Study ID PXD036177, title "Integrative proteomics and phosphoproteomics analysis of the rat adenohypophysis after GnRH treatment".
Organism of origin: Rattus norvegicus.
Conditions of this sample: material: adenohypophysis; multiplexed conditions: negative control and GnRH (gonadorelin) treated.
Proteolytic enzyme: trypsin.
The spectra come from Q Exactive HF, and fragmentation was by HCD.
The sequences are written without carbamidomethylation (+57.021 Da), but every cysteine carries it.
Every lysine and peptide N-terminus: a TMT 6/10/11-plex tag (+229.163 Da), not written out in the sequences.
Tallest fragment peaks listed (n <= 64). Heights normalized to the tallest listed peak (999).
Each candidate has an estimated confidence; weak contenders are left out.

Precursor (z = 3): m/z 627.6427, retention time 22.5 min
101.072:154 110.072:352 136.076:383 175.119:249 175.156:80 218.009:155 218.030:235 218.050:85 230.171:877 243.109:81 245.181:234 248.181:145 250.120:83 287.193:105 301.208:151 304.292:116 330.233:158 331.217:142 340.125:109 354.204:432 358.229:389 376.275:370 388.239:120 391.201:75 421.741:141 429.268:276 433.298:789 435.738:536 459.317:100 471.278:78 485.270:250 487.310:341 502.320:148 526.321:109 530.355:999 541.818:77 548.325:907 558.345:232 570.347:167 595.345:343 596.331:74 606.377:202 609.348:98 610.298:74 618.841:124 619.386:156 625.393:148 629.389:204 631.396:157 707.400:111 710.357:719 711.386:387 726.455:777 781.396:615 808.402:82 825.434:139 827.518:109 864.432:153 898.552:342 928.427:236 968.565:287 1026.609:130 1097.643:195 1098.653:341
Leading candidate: TYTDAM[Oxidation]QNYN[Deamidated]GK [99%]
Modifications: oxidation on M6 and deamidation on N10
Chemical formula: C75[13C]8H127N17[15N]2O28S
Monoisotopic mass: 1879.9028 Da
Intensity explained: 36%
Bonds covered: 9 of 11
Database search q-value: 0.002
Measured neutral mass: 1879.906 Da
Stretches of unproven order: Y2-D4
Marked peaks: 101.072 (imm(Q)), 136.076 (imm(Y)), 230.171 (cleaved tag), 331.217 (b1), 376.275 (y1), 433.298 (y2), 548.325 (y3), 710.357 (b4), 711.386 (y4), 781.396 (b5), 808.402 (y5-NH3), 825.434 (y5), 864.432 (b6-CH4SO), 928.427 (b6)